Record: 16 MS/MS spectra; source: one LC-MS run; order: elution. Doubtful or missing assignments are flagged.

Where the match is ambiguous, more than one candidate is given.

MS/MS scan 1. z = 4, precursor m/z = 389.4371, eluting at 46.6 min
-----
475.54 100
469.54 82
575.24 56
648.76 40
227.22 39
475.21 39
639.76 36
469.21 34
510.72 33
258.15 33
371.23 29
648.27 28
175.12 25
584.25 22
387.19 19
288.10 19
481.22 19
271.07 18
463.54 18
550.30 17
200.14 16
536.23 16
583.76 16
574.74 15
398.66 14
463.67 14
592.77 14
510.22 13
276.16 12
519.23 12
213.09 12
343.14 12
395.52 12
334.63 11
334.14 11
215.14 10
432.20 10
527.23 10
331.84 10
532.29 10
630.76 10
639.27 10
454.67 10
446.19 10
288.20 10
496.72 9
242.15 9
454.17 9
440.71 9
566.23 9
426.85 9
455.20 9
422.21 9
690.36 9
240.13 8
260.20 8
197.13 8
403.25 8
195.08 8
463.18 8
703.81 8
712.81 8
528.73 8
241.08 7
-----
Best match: LQELKEELEEEK and a calcium ion in place of two protons (+37.947 Da), position not fixed by the fragments
Confidence: 0.30
Runners-up: none in contention
Fragment ions:
ion	m/z
b2	242.15
y2-H2O	258.15
y2	276.16
int ELK	371.23
y3-H2O	387.19
y9^3+	395.52
y6-H2O^2+	398.66
b7-NH3^2+	446.19
y7-H2O^2+	463.18
y7-NH3^2+	463.67
y11^3+	481.22
y8-H2O^2+	527.23
y8^2+	536.23
y9^2+	592.77
y11-NH3^2+	712.81

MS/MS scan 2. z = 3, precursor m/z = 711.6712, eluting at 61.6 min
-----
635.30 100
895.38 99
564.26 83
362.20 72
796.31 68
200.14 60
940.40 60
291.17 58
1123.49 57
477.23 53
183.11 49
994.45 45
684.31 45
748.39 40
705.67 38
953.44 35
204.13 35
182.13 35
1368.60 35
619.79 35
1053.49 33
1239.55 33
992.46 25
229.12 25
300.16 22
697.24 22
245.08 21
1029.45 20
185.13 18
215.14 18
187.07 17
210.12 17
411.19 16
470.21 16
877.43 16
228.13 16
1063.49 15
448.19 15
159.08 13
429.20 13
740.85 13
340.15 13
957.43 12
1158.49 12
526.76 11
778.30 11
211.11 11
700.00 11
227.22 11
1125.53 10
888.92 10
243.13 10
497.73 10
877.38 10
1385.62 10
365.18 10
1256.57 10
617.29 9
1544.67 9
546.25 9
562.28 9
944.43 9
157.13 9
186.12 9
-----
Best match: QVEAERDELADELASN[Deamidated]ASGK
Confidence: 0.99
Runners-up: none in contention
Chemical formula: C86H141N25O38; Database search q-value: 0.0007; Protein's organism: Danio rerio
Fragment ions:
ion	m/z
int LA-CO	157.13
int AS	159.08
int LA	185.13
y2-H2O	186.12
int AD	187.07
a2	200.14
y2	204.13
b2-H2O	210.12
b2-NH3	211.11
int EL-CO	215.14
b2	228.13
int VE	229.12
int EL	243.13
int DE	245.08
y3	291.17
int VEA	300.16
b3-NH3	340.15
y4	362.20
b4-NH3	411.19
int VEAE	429.20
b8-H2O^2+	470.21
y5	477.23
b9-H2O^2+	526.76
y6-H2O	546.25
b10-H2O^2+	562.28
y6	564.26
y7-H2O	617.29
b11-H2O^2+	619.79
y7	635.30
b12-H2O^2+	684.31
p-H2O^3+	705.67
b13-H2O^2+	740.85
y8	748.39
y9	877.43
y17^2+	888.92
b8-NH3	940.40
y18-H2O^2+	944.43
y18^2+	953.44
b8	957.43
y10	992.46
b9-NH3	1053.49
y11	1063.49
b11-NH3	1239.55
b11	1256.57
b12-NH3	1368.60
b12	1385.62

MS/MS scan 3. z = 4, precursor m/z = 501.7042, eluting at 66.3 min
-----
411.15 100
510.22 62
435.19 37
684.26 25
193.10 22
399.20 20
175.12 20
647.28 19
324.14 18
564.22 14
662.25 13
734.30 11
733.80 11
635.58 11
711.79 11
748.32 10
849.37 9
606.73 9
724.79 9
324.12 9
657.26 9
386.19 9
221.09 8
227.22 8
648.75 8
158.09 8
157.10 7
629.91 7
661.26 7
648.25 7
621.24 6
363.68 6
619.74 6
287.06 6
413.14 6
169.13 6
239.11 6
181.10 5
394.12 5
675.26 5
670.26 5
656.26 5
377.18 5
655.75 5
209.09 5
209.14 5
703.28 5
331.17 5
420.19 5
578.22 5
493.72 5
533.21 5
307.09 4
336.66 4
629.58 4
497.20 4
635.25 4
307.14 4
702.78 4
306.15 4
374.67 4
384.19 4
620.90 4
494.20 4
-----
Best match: VGYSPVLDC[Methylthio]HTTHVSC[Methylthio]R + a calcium ion in place of two protons (+37.947 Da) (site open)
Confidence: 0.40
Runners-up: none in contention
Fragment ions:
ion	m/z
b2	157.10
y1-NH3	158.09
y1	175.12
int GY-CO	193.10
int GY	221.09
int HT	239.11
int C[+45.9877]H	287.06
y2-NH3	307.09
y2	324.12
y5^2+	324.14
y6^2+	374.67
y3-NH3	394.12
y3	411.15
y8^2+	493.72
p-H2O^4+	497.20
y4	510.22
y13^3+	533.21
b10^2+	578.22
b11-H2O^2+	619.74
y16^3+	635.58
y5	647.28
b12-H2O^2+	670.26
y6	748.32
y7	849.37

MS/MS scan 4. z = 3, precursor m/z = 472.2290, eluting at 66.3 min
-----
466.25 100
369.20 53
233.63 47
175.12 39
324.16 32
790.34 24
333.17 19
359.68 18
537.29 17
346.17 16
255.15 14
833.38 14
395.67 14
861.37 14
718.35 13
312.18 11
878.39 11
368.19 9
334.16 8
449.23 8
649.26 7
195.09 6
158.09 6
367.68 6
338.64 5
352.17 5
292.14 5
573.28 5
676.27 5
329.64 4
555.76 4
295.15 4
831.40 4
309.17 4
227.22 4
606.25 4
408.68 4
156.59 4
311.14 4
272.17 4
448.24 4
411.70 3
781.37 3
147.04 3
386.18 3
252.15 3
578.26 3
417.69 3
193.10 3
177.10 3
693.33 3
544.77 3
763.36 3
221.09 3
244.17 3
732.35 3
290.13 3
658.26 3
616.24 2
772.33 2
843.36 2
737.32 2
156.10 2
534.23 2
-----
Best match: YTFTIIDAPGHR plus an aluminium ion in place of three protons (+23.958 Da), site not determined
Confidence: 0.90
Runners-up: none in contention
Protein's organism: Danio rerio
Fragment ions:
ion	m/z
y2^2+	156.59
y1-NH3	158.09
y1	175.12
int GH	195.09
y4^2+	233.63
int PGH	292.14
y2-NH3	295.15
y2	312.18
y6-H2O^2+	329.64
y6^2+	338.64
y3-NH3	352.17
y3	369.20
y7-H2O^2+	386.18
y4-H2O	448.24
y4-NH3	449.23
y4	466.25
y5	537.29
y6-H2O	658.26
y6	676.27
y7-NH3	772.33
b7	878.39

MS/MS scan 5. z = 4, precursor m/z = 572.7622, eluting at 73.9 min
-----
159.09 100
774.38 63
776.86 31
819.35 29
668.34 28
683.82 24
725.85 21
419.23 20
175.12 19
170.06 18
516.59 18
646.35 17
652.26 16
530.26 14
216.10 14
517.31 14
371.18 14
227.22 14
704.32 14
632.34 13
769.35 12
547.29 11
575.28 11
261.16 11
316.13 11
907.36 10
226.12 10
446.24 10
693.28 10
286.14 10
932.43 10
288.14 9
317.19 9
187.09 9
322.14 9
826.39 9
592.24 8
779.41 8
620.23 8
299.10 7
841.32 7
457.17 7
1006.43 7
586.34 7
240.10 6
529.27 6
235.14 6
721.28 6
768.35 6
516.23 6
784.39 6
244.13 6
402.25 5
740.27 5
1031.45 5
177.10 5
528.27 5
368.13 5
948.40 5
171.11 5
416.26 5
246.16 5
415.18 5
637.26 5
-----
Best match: M[Oxidation]QSHIQDLEEQLDEEEAAR at M+1
Confidence: 0.90
Runners-up: none in contention
Chemical formula: C92H147N27O39S; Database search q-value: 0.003; Protein's organism: Danio rerio
Fragment ions:
ion	m/z
y1	175.12
y2	246.16
y3	317.19
y4	446.24
y5	575.28
y6	704.32
y7	819.35
y8	932.43

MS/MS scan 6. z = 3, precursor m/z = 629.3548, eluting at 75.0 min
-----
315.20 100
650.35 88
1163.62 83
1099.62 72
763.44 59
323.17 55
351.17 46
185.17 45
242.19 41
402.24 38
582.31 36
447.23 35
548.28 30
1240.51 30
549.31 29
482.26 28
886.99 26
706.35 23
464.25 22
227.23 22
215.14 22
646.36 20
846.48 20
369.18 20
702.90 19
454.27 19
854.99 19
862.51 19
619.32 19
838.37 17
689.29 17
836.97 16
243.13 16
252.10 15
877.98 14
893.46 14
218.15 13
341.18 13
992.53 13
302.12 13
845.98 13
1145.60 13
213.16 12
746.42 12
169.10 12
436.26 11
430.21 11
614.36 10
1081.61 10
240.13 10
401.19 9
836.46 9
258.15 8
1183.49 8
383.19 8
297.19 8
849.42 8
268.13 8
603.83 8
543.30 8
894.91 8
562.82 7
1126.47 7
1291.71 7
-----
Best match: IET[Dehydrated]GVLKPGM[Oxidation]VLTFSPAK
Confidence: 0.55
Runners-up: IET[Dehydrated]GVLKP[Oxidation]GMVLTFSPAK (0.30)
Protein's organism: Danio rerio
Fragment ions, assuming the first:
ion	m/z
int PA	169.10
int VL-CO	185.17
int VL	213.16
a2	215.14
y2	218.15
int T[Dehydrated]GV	240.13
int LK	242.19
b2	243.13
y3-H2O	297.19
int PGM[Oxidation]	302.12
y3	315.20
int ET[Dehydrated]GV	369.18
b4	383.19
int PGM[Oxidation]V	401.19
y4	402.24
int KPGM[Oxidation]	430.21
a5	454.27
b5-H2O	464.25
b5	482.26
y5	549.31
y11^2+	582.31
y12-CH4SO^2+	614.36
y12^2+	646.36
y6	650.35
y13^2+	702.90
y7	763.44
y17-CH4SO^2+	854.99
y8	862.51
y17-H2O^2+	877.98
y17^2+	886.99
y11-CH4SO	1099.62
y11-H2O	1145.60
y11	1163.62
y12	1291.71

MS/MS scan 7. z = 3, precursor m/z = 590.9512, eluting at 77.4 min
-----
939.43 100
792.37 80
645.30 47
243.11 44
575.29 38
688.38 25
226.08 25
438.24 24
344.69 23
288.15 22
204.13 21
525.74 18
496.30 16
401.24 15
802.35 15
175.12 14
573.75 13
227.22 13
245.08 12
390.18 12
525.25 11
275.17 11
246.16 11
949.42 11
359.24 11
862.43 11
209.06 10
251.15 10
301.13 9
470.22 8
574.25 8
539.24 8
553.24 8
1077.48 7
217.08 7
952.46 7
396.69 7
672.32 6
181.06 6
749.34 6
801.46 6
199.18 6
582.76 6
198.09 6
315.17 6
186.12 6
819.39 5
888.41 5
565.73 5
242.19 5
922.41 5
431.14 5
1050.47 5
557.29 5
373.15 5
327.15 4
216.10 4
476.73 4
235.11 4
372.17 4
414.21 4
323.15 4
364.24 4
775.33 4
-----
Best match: LKDEADFC[+47.9847]IIHYAGK
Confidence: 0.40
Runners-up: none in contention
Fragment ions:
ion	m/z
y2-H2O	186.12
y2	204.13
b2	242.19
y3	275.17
y5^2+	288.15
y6^2+	344.69
int IIH	364.24
int HYA	372.17
y7^2+	401.24
int IHY	414.21
int DEAD	431.14
y4	438.24
y8^2+	476.73
b5	557.29
y5	575.29
b6	672.32
y6	688.38
y7	801.46
b7	819.39
y8	952.46

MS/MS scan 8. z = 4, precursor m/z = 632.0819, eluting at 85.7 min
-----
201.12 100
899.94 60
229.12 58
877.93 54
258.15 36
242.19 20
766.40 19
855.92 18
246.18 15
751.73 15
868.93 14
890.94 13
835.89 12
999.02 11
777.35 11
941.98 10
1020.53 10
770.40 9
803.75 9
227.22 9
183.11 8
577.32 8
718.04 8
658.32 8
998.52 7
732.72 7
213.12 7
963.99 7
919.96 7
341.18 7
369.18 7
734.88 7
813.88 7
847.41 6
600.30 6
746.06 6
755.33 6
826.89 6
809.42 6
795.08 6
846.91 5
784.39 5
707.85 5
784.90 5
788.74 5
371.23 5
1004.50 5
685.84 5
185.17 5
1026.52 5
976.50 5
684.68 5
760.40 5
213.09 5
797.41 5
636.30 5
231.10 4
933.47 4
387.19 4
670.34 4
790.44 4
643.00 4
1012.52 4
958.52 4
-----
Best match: no reliable match

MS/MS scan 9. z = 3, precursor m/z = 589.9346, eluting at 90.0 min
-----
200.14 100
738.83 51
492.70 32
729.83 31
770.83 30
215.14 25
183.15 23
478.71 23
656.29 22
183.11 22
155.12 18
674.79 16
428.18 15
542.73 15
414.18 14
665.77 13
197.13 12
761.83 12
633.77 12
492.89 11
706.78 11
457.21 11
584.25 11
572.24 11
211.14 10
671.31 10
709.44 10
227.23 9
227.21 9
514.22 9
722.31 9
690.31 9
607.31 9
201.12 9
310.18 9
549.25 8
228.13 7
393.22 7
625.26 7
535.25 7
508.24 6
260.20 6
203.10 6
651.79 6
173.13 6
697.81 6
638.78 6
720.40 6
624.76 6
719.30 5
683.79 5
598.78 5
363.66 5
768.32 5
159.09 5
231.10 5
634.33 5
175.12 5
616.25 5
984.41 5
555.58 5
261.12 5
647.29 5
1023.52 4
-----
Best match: NLPIYSEEIVDM[Oxidation]YK with a calcium ion in place of two protons (+37.947 Da); the site is not settled
Confidence: 0.90
Runners-up: none in contention
Protein's organism: Danio rerio
Fragment ions:
ion	m/z
a2	200.14
b2	228.13
y2	310.18
y3-CH4SO	393.22
y3	457.21
y4-CH4SO	508.24
y12^3+	514.22
y4	572.24
y5-CH4SO	607.31
y10-CH4SO^2+	633.77
y10^2+	665.77
y5	671.31
y11-CH4SO^2+	690.31
y6-CH4SO	720.40
y11^2+	722.31
y12-CH4SO^2+	738.83
y12-H2O^2+	761.83
y12^2+	770.83
b8	984.41

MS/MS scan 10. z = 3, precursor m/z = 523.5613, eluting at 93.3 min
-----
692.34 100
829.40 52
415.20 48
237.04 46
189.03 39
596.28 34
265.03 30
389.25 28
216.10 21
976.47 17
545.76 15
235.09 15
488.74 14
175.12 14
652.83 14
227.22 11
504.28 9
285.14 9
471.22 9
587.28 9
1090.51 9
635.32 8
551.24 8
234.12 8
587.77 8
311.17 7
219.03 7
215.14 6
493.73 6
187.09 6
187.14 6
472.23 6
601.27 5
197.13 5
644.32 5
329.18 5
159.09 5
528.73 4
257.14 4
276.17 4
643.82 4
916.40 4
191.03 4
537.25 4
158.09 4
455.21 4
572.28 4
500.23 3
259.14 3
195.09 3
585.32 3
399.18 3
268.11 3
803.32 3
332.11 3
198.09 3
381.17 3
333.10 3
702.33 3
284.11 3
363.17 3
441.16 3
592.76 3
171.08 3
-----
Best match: N[+0.9840]C[+45.9877]LTNFHGMDLTR
Confidence: 0.90
Runners-up: none in contention
Protein's organism: Danio rerio
Fragment ions:
ion	m/z
y1-NH3	158.09
y1	175.12
int LT-CO	187.14
int HG	195.09
int LT-H2O	197.13
int TN-H2O	198.09
int LT	215.14
int TN	216.10
a2	237.04
int FH-CO	257.14
y2-NH3	259.14
b2	265.03
y2	276.17
int FH	285.14
int LTN-H2O	311.17
int LTN	329.18
int TNF	363.17
y3	389.25
int NFH	399.18
y7^2+	415.20
int HGMD	441.16
y8^2+	488.74
int TNFH	500.23
y4	504.28
y9-NH3^2+	537.25
y9^2+	545.76
y10-H2O^2+	587.28
y10-NH3^2+	587.77
y10^2+	596.28
y5	635.32
y11-H2O^2+	643.82
y11-H2O^2+ M+1	644.32
y11^2+	652.83
y6	692.34
y7	829.40
y8	976.47
y9	1090.51

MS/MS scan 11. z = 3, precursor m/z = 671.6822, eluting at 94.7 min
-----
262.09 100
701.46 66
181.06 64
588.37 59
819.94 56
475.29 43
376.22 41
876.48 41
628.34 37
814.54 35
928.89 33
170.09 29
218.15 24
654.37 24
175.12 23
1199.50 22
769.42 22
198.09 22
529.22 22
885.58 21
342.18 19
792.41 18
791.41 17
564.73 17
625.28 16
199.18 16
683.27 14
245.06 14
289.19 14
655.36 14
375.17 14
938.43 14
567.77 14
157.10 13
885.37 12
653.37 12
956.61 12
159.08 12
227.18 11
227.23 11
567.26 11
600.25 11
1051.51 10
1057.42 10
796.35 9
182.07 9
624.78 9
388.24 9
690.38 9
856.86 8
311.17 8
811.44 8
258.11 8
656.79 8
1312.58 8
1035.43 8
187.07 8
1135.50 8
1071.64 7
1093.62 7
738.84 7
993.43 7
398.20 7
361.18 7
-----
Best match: NM[Oxidation]ITGTSQADAALLIVSAAK + a sodium ion in place of a proton (+21.982 Da) (site open)
Confidence: 0.90
Runners-up: none in contention
Protein's organism: Danio rerio
Fragment ions:
ion	m/z
int TG	159.08
b2-CH4SO	198.09
int LL-CO	199.18
y2	218.15
int LL	227.18
b2-NH3	245.06
b2	262.09
y3	289.19
b3-CH4SO	311.17
b3	375.17
y4	376.22
y5	475.29
y6	588.37
y14^2+	690.38
y7	701.46
y16^2+	769.42
y8	814.54
y17^2+	819.94
y18^2+	876.48
y9	885.58
y10	956.61
b10-CH4SO	993.43
b10	1057.42
y11	1093.62
b12-CH4SO	1135.50
b12	1199.50
b13	1312.58

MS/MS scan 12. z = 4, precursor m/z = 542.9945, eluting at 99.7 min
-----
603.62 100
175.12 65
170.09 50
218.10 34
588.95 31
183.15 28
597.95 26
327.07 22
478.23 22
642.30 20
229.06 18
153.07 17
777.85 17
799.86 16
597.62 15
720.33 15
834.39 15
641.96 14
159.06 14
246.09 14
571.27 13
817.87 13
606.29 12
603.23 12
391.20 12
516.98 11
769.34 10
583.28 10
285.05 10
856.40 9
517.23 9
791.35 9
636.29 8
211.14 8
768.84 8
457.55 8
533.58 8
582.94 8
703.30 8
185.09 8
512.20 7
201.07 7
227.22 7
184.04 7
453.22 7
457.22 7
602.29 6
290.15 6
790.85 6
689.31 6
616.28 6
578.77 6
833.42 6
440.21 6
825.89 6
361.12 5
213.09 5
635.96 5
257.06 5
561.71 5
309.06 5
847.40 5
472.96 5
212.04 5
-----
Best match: NMDPLNDNVATLLNQSTDR with a calcium ion in place of two protons (+37.947 Da) (unlocalised)
Confidence: 0.90
Runners-up: none in contention
Protein's organism: Danio rerio
Fragment ions:
ion	m/z
y1	175.12
a2	218.10
b2-NH3	229.06
b2	246.09
y2	290.15
b3	361.12
y3	391.20
int DPLN	440.21
y4	478.23
y5	606.29
y6-NH3	703.30
y6	720.33
y14-H2O^2+	790.85
y14-NH3^2+	791.35
y14^2+	799.86
y7	833.42
y15-H2O^2+	847.40
y15^2+	856.40

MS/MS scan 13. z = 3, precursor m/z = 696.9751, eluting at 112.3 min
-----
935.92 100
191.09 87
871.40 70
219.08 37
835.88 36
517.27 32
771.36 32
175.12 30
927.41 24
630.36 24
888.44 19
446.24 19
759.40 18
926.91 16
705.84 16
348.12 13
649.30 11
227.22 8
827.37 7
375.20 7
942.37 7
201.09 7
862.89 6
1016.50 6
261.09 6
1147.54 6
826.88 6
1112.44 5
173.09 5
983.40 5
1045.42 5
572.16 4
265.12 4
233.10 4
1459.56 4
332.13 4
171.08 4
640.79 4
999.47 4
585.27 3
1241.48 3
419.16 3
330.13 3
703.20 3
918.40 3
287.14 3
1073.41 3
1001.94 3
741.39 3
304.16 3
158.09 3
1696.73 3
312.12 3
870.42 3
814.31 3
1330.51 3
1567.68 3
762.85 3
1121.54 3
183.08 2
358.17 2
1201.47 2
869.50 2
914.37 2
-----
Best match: unidentified

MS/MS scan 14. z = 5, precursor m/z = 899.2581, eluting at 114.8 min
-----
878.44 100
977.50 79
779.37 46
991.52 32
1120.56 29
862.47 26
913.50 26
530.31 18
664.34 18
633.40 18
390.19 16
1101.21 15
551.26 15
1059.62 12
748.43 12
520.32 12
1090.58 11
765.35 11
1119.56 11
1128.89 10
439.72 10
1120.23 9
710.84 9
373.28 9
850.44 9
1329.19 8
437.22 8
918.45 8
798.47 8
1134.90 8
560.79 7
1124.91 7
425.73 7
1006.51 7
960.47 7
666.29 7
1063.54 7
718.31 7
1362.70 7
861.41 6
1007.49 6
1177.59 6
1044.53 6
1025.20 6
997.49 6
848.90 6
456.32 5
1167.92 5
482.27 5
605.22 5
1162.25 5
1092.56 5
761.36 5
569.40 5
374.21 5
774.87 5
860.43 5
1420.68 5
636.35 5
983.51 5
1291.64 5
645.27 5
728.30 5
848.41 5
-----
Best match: LGEHNIDVLEGNEQFINAAKIITHPNFN[Deamidated]GNTLDNDIM[Oxidation]LIK
Confidence: 0.70
Runners-up: LGEHNIDVLEGNEQFINAAKIITHPN[Deamidated]FNGNTLDNDIM[Oxidation]LIK (0.20)
Protein's organism: Sus scrofa
Fragment ions, assuming the first:
ion	m/z
y3	373.28
int IM[Oxidation]L	374.21
b7^2+	390.19
b4	437.22
b8^2+	439.72
y4-CH4SO	456.32
y4	520.32
b5	551.26
b10^2+	560.79
y5-CH4SO	569.40
y5	633.40
a6	636.35
int PNFN[Deamidated]GN	645.27
b6	664.34
b13^2+	710.84
y6	748.43
b7-H2O	761.36
b14^2+	774.87
b7	779.37
y7-CH4SO	798.47
b15^2+	848.41
b15^2+ M+1	848.90
b8-H2O	860.43
b8-NH3	861.41
y7	862.47
b8	878.44
y8-CH4SO	913.50
y16^2+	918.45
y8-NH3	960.47
y8	977.50
b9	991.52
b18^2+	997.49
y9	1090.58
b30^3+	1101.21
b10	1120.56
y30^3+	1124.91
b31^3+	1134.90
y31^3+	1167.92
b11	1177.59
b12	1291.64
b24^2+	1329.19
y12	1362.70
b13	1420.68

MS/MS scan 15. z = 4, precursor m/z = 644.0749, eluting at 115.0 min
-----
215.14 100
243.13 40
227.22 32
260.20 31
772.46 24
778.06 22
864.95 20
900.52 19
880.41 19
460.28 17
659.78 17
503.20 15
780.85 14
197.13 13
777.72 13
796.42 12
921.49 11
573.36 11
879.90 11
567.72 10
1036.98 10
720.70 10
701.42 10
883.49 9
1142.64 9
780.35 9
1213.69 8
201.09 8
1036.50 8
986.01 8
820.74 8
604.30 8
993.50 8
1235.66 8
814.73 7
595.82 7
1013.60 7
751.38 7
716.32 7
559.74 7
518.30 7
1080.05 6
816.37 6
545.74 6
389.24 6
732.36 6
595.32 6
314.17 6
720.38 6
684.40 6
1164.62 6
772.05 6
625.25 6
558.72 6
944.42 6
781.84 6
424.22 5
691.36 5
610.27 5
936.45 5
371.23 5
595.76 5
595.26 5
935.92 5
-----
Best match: LEGDSTELHDQIAELQAQIAELK with a sodium ion in place of a proton (+21.982 Da) (unlocalised)
Confidence: 0.90
Runners-up: none in contention
Protein's organism: Danio rerio
Fragment ions:
ion	m/z
int AE	201.09
a2	215.14
b2	243.13
y2	260.20
int IAE	314.17
y3-H2O	371.23
y3	389.24
y4	460.28
y5	573.36
y6-NH3	684.40
y18^3+	691.36
y6	701.42
y19^3+	720.38
y19^3+ M+1	720.70
y7	772.46
y21^3+	777.72
y21^3+ M+1	778.06
b14^2+	780.85
y14^2+	796.42
y22^3+	820.74
y15^2+	864.95
y8-NH3	883.49
y8	900.52
y16^2+	921.49
y17^2+	986.01
y9	1013.60
y19^2+	1080.05
y10	1164.62
y11	1235.66

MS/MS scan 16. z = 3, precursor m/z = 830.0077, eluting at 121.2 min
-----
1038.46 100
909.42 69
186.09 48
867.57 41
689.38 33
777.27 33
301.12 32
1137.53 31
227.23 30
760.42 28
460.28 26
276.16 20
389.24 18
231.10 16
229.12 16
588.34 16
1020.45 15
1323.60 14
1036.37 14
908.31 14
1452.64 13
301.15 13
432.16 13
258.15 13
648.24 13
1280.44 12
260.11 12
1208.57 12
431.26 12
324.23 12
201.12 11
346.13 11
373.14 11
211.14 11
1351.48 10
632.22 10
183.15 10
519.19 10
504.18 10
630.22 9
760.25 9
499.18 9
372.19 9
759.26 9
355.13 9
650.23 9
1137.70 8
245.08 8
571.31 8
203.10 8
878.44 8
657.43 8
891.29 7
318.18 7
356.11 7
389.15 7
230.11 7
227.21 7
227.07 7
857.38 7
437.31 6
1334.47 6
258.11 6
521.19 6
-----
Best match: NADMSEEMQQ[+0.9840]DAVEC[+45.9877]ATQALEK
Confidence: 0.85
Runners-up: none in contention
Protein's organism: Danio rerio
Fragment ions:
ion	m/z
b2	186.09
int VE-CO	201.12
int VE	229.12
int TQ	230.11
int Q[+0.9840]D	245.08
int QQ[+0.9840]	258.11
y2-H2O	258.15
int MQ	260.11
y2	276.16
b3	301.12
int ATQ	301.15
int SEE	346.13
int ATQA	372.19
int QQ[+0.9840]D	373.14
int EMQ	389.15
y3	389.24
b4	432.16
y4	460.28
int MQQ[+0.9840]D	504.18
b5	519.19
y5-NH3	571.31
y5	588.34
b6-H2O	630.22
b6	648.24
y6	689.38
b7-H2O	759.26
b7-NH3	760.25
y7	760.42
b7	777.27
b8-NH3	891.29
b8	908.31
y8	909.42
y9-H2O	1020.45
b9	1036.37
y9	1038.46
y10	1137.53
y11	1208.57
b11	1280.44
y12	1323.60
b12	1351.48
y13	1452.64

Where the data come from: The origin of the sample is Danio rerio. The enzyme used for digestion was trypsin. Fragmentation = HCD.